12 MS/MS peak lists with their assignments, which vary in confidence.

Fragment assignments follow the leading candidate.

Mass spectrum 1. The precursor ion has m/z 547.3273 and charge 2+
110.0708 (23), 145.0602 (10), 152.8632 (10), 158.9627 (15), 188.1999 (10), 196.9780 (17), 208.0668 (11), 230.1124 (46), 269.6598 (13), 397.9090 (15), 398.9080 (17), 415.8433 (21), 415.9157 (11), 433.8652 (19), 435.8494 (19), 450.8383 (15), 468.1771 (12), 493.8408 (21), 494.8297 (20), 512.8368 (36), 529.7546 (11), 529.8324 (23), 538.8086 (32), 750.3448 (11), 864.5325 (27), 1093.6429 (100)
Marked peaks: none made
Top candidate: none found

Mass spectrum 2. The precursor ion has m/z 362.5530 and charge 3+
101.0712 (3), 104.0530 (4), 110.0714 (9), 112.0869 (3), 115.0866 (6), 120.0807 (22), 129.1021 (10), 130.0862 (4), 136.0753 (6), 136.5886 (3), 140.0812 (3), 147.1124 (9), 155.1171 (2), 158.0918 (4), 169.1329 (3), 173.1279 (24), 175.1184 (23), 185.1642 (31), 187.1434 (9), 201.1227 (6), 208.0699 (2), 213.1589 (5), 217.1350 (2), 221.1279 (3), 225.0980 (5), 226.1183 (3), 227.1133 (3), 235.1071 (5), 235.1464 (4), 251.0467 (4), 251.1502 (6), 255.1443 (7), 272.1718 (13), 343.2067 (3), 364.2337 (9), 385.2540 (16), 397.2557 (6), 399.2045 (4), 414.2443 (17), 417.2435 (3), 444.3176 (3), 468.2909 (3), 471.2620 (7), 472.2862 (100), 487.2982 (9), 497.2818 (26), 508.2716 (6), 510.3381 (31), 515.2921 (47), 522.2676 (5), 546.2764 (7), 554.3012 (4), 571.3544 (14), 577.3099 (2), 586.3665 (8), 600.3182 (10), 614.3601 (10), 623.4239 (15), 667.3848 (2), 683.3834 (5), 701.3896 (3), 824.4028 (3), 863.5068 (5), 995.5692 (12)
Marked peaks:
y1 175.1184
y2 272.1718
y2 2+ 136.5886
y3 385.2540
y4 472.2862
y5 571.3544
b3 343.2067
b4 414.2443
b5 515.2921
b6 614.3601
b7 701.3896
y1-NH3 158.0918
y2-NH3 255.1443
b2-NH3 227.1133
b5-H2O 497.2818
b7-H2O 683.3834
a5 487.2982
a6 586.3665
TV-CO internal 173.1279
TV internal 201.1227
imm. R-NH3 112.0869
Top candidate: SRVATVSLPR
Est. probability: 99%
Calculated monoisotopic mass: 1084.6353 Da
Precursor error: +1.7 ppm
Backbone bonds with an ion: 7 of 9
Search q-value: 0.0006
From protein: Trypsin (P00761)
Taxon: Sus scrofa
Termini: one end was not made by the enzyme
Order not shown by the fragments: S1-V3

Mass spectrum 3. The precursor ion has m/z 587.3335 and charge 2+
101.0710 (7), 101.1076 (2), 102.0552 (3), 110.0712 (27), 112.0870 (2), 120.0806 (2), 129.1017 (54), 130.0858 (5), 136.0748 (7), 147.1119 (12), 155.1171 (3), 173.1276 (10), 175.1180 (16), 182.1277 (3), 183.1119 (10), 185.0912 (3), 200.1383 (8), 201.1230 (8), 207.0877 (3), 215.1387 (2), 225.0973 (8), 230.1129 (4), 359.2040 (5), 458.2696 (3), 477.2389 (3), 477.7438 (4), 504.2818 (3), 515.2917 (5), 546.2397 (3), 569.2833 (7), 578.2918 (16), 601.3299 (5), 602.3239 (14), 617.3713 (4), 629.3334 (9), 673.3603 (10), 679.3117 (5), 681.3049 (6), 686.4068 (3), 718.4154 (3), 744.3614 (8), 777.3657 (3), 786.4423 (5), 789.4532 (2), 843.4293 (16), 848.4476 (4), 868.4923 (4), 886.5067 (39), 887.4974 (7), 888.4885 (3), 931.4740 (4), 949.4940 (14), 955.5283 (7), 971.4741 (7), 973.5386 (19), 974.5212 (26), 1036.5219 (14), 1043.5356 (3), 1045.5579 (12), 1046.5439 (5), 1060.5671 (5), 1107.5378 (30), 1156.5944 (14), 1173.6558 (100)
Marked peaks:
y1 175.1180
y3 359.2040
y4 458.2696
y5 515.2917
y6 602.3239
y7 673.3603
y8 786.4423
y9 887.4974
y10 974.5212
y11 1045.5579
b2 200.1383
b2-H2O 182.1277
b2-NH3 183.1119
a1 101.1076
prec 1173.6558
imm. R-NH3 112.0870
Top candidate: KASTLASGVPSR
Est. probability: 99%
Calculated monoisotopic mass: 1172.6513 Da
Precursor error: +0.9 ppm
Backbone bonds with an ion: 10 of 11
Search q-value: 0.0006
Termini: one end was not made by the enzyme
Order not shown by the fragments: P10-S11

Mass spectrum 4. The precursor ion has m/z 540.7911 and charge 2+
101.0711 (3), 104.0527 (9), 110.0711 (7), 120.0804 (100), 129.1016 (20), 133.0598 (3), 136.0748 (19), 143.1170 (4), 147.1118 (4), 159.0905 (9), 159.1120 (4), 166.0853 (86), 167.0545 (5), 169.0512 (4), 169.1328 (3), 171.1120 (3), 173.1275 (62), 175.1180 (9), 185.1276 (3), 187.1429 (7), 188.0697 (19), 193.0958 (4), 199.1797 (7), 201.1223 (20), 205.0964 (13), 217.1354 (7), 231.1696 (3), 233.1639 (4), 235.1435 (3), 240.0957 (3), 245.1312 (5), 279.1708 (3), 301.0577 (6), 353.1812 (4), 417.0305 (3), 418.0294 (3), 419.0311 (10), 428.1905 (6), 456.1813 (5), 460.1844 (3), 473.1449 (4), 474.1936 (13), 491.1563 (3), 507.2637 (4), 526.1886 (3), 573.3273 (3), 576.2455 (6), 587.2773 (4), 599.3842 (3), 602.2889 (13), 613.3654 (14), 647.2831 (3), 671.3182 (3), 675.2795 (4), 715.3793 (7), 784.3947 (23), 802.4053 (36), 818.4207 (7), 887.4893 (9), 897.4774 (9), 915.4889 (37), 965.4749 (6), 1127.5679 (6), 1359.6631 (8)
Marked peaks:
y1 166.0853
y2 279.1708
b6 602.2889
b7 715.3793
b8 802.4053
b9 915.4889
b8-H2O 784.3947
b9-H2O 897.4774
a9 887.4893
IS-CO internal 173.1275
IS internal 201.1223
GF internal 205.0964
PGGFD internal 474.1936
PGGFDI internal 587.2773
imm. F 120.0804
Top candidate: KPGGFDISLF
Est. probability: 70%

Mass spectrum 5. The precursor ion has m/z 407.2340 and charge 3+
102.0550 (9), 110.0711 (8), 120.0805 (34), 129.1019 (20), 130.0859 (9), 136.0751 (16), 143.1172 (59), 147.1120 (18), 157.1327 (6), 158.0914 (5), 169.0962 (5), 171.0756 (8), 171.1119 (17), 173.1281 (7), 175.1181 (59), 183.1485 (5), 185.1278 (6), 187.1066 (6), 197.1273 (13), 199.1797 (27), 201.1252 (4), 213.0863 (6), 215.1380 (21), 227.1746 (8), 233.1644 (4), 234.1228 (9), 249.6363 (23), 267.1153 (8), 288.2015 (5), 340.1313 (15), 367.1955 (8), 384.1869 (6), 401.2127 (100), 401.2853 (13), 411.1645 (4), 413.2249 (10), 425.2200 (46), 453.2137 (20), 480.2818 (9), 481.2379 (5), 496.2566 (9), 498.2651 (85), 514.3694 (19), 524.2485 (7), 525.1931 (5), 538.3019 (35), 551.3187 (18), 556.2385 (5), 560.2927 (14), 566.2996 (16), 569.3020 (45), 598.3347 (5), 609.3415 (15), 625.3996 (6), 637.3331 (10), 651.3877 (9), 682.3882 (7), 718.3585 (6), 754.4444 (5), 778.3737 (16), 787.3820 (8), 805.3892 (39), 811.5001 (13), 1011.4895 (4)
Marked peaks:
b6 498.2651
b6-NH3 481.2379
b7-NH3 609.3415
Top candidate: GALAQGKAPRPGP
Est. probability: 30%

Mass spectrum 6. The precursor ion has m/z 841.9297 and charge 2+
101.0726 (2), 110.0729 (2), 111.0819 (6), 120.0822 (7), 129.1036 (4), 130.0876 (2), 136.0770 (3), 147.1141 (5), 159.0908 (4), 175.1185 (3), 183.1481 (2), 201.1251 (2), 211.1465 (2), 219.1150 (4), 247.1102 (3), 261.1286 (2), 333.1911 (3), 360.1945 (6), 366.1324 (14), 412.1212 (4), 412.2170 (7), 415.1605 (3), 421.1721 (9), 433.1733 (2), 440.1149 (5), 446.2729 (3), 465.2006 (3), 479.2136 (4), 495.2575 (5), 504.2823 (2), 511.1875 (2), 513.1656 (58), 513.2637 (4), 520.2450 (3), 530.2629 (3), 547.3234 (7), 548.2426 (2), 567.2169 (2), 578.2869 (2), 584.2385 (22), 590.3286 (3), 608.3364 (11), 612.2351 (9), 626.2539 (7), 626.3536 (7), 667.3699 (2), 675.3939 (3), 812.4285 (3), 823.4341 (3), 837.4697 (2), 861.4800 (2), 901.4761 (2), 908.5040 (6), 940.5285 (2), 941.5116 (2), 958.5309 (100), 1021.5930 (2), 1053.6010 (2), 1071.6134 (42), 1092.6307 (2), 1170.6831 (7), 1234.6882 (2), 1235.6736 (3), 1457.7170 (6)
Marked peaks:
y1 147.1141
y2 333.1911
y3 446.2729
y4 547.3234
y7 861.4800
y8 958.5309
y9 1071.6134
y10 1170.6831
b3 366.1324
b4 513.1656
b5 612.2351
y1-H2O 129.1036
y1-NH3 130.0876
y8-H2O 940.5285
y8-NH3 941.5116
y9-H2O 1053.6010
a5 584.2385
M[+15.9949]V-CO internal 219.1150
M[+15.9949]V internal 247.1102
LM[+15.9949]V internal 360.1945
C[+47.9847]LM[+15.9949] internal 412.1212
PSVQ internal 412.2170
C[+47.9847]LM[+15.9949]V internal 511.1875
PSVQT internal 513.2637
imm. W 159.0908
Top candidate: TC[+47.9847]LM[+15.9949]VLPSVQTIWK
Est. probability: 85%
Calculated monoisotopic mass: 1681.8419 Da
Precursor error: +1.7 ppm
Backbone bonds with an ion: 9 of 13
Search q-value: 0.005
From protein: Caveolin-2 (CAV2, P51636)
Taxon: Homo sapiens
Order not shown by the fragments: T1-L3, S8-Q10

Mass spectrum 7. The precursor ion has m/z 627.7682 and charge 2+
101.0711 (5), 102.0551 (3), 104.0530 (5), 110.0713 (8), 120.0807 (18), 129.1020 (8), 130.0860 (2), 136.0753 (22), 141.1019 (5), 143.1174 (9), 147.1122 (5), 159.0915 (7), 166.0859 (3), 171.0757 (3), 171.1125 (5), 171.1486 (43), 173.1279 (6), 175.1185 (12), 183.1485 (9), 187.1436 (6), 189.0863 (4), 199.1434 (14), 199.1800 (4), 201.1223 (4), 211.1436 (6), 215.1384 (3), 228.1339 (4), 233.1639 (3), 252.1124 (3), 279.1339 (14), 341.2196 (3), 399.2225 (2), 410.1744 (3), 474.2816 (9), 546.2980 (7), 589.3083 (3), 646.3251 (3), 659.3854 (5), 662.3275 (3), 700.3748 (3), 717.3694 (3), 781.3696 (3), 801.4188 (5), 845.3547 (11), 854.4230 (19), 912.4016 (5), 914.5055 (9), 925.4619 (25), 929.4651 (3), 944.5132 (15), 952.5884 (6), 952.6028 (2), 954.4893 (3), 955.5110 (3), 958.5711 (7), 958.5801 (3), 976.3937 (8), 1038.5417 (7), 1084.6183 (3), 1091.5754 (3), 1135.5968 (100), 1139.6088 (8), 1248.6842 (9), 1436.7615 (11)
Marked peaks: none made
Top candidate: not identified

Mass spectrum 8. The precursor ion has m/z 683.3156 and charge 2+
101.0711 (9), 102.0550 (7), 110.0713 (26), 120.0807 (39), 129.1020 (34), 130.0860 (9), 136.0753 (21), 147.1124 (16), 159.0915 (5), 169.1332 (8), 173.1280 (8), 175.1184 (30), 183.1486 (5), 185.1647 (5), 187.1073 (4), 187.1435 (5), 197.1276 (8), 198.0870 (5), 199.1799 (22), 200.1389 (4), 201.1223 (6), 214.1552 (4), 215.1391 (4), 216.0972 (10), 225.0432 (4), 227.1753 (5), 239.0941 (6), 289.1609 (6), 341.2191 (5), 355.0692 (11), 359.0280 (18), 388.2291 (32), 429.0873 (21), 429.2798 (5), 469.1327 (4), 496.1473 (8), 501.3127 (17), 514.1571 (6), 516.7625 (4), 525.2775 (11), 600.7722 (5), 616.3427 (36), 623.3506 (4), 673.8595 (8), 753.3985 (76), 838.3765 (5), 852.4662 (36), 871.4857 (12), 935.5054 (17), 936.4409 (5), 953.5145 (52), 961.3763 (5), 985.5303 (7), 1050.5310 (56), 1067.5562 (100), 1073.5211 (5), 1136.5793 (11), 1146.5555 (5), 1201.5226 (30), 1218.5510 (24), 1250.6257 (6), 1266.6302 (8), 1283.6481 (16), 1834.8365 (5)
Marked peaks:
y1 175.1184
y2 289.1609
y3 388.2291
y4 501.3127
y5 616.3427
y6 753.3985
y7 852.4662
y8 953.5145
y9 1067.5562
y10 1218.5510
b4 514.1571
y8-H2O 935.5054
y9-NH3 1050.5310
y9-H2O 2+ 525.2775
y10-NH3 1201.5226
y10-H2O 2+ 600.7722
b4-H2O 496.1473
b8-NH3 961.3763
TV-CO internal 173.1280
NT-H2O internal 198.0870
TV internal 201.1223
NT internal 216.0972
imm. H 110.0713
imm. F 120.0807
Top candidate: FC[+47.9847]NTVHDIVNR
Est. probability: 90%
Calculated monoisotopic mass: 1364.6143 Da
Precursor error: +1.7 ppm
Backbone bonds with an ion: 10 of 10
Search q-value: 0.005
From protein: Cleavage and polyadenylation specificity factor subunit 3 (CPSF3, Q9UKF6)
Taxon: Homo sapiens
Order not shown by the fragments: none

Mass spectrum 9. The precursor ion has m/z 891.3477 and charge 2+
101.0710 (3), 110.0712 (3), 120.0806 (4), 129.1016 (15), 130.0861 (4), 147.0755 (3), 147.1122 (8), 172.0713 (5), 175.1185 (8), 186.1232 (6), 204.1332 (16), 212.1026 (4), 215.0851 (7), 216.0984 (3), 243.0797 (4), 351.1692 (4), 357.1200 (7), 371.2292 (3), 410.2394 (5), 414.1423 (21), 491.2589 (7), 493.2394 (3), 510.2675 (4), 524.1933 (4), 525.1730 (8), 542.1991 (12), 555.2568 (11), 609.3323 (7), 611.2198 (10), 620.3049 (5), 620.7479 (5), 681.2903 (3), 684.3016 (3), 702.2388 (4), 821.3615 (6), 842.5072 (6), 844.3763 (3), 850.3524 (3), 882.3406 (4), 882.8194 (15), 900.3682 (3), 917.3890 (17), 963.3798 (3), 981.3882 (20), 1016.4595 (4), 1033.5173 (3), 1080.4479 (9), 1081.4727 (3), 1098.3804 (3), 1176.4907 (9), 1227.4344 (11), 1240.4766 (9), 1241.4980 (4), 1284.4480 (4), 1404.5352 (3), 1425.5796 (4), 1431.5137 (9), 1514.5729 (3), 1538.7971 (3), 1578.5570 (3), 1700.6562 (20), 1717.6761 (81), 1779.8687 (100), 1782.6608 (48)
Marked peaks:
y1 147.1122
y2 204.1332
y3 351.1692
y5 555.2568
y6 684.3016
y7 821.3615
y8 981.3882
y9 1080.4479
y10 1240.4766
y10 2+ 620.7479
y12 1425.5796
b2 243.0797
b3 357.1200
b4 414.1423
b5 542.1991
b6 702.2388
b9 1098.3804
b10 1227.4344
b11 1284.4480
b12 1431.5137
b13 1578.5570
y1-H2O 129.1016
y1-NH3 130.0861
y2-H2O 186.1232
y5-CH4SO 491.2589
y6-CH4SO 620.3049
y8-CH4SO 917.3890
y8-H2O 963.3798
y9-CH4SO 1016.4595
y10-CH4SO 1176.4907
b5-H2O 524.1933
b5-NH3 525.1730
a2 215.0851
prec-H2O 2+ 882.3406
prec-NH3 2+ 882.8194
imm. Q 101.0710
imm. H 110.0712
imm. F 120.0806
Top candidate: C[+39.9949]VNGQC[+57.0215]VC[+57.0215]HEGFM[+15.9949]GK
Est. probability: 75%

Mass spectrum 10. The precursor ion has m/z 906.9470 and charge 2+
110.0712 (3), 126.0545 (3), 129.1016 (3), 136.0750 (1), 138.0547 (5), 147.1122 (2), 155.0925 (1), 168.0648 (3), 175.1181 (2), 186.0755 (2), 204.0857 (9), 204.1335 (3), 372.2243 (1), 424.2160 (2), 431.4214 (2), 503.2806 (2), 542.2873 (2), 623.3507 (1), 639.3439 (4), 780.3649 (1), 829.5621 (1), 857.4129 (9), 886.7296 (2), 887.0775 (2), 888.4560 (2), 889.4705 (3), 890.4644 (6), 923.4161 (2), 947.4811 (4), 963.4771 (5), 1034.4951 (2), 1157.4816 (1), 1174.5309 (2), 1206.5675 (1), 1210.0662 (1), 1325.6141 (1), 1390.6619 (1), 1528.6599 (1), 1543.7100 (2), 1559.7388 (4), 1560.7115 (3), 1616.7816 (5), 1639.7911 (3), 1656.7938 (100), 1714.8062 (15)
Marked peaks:
y1 147.1122
y2 204.1335
y4 372.2243
y6 542.2873
y7 639.3439
y10 890.4644
y11 947.4811
y18 1559.7388
y18 2+ 780.3649
y19 1656.7938
y20 2+ 857.4129
b5 424.2160
b11 923.4161
b14 1174.5309
y19-NH3 1639.7911
a2 129.1016
Top candidate: VGPP[+15.9949]GP[+15.9949]SGNAGPPGPP[+15.9949]GPAGK
Est. probability: 55%
Also possible: VGPP[+15.9949]GPSGNAGPP[+15.9949]GPP[+15.9949]GPAGK [15%]
Same sequence; the site is what is uncertain.

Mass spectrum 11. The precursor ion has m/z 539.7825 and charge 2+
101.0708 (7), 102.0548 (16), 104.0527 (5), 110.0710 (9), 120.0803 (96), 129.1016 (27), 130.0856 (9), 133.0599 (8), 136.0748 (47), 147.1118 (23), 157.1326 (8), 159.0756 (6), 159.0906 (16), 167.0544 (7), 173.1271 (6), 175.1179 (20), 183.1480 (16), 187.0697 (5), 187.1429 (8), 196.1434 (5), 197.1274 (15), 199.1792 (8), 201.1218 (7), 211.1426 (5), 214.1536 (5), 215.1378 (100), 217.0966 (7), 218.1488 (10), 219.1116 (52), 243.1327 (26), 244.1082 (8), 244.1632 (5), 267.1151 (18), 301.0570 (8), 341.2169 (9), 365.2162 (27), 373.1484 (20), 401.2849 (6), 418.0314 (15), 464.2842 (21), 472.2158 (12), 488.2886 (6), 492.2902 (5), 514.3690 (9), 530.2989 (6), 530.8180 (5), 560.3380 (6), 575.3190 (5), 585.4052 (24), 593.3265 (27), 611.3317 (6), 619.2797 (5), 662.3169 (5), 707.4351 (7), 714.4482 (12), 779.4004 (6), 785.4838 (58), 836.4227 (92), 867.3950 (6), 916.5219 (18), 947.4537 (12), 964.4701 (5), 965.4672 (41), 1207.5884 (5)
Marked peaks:
y1 147.1118
y2 218.1488
y3 365.2162
y4 464.2842
y5 593.3265
y6 779.4004
y7 836.4227
y8 965.4672
b2 243.1327
y1-H2O 129.1016
y1-NH3 130.0856
y2-NH3 201.1218
y5-H2O 575.3190
y8-H2O 947.4537
a2 215.1378
EG-CO internal 159.0756
EG internal 187.0697
FA internal 219.1116
GW internal 244.1082
EGW internal 373.1484
GWEV internal 472.2158
imm. E 102.0548
imm. F 120.0803
imm. W 159.0906
Top candidate: LEGWEVFAK
Est. probability: 99%
Calculated monoisotopic mass: 1077.5495 Da
Precursor error: +0.9 ppm
Backbone bonds with an ion: 8 of 8
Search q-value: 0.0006
From protein: NADH dehydrogenase [ubiquinone] 1 alpha subcomplex subunit 11 (NDUFA11, Q86Y39)
Taxon: Homo sapiens
Order not shown by the fragments: none

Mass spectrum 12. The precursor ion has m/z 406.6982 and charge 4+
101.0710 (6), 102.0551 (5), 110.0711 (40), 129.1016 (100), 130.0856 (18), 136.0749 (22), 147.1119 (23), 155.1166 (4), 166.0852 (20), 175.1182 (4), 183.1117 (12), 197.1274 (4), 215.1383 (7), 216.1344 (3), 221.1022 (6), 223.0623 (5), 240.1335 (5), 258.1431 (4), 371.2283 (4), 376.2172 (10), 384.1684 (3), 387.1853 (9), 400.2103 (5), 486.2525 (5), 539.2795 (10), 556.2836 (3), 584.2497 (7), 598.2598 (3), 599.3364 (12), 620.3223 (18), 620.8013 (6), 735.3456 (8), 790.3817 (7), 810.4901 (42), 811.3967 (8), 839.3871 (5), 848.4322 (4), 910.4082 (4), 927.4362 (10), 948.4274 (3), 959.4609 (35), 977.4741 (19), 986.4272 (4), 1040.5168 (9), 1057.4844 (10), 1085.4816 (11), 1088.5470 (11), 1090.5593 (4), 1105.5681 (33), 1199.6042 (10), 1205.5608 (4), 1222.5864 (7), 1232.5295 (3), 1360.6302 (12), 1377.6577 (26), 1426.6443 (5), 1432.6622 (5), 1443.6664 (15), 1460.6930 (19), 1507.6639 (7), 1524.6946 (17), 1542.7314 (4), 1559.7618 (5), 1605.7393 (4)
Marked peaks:
y1 147.1119
y3 376.2172
y4 539.2795
y6 790.3817
y7 927.4362
y8 1040.5168
y9 2+ 556.2836
y10 2+ 620.8013
y11 1377.6577
y12 1524.6946
b3 384.1684
b5 584.2497
b8 948.4274
b9 1085.4816
y1-H2O 129.1016
y1-NH3 130.0856
y2-NH3 258.1431
y6-NH3 2+ 387.1853
y7-NH3 910.4082
y10-H2O 1222.5864
y11-NH3 1360.6302
y12-CH4SO 1460.6930
y12-NH3 1507.6639
b2-CH4SO 183.1117
imm. Q 101.0710
imm. E 102.0551
imm. H 110.0711
imm. Y 136.0749
Top candidate: VM[+15.9949]HEALHNHYTQK
Est. probability: 99%
Calculated monoisotopic mass: 1622.7624 Da
Precursor error: +0.8 ppm
Backbone bonds with an ion: 11 of 12
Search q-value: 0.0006
Termini: one end was not made by the enzyme
Order not shown by the fragments: T11-Q12

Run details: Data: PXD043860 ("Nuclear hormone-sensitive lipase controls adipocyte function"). The sample was prepared from Homo sapiens. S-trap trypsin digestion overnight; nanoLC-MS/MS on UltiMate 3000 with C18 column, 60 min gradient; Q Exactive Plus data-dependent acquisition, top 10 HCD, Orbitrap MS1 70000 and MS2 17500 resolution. Digest: trypsin. Processing: isotope clusters collapsed and converted to charge 1; other peaks left as measured.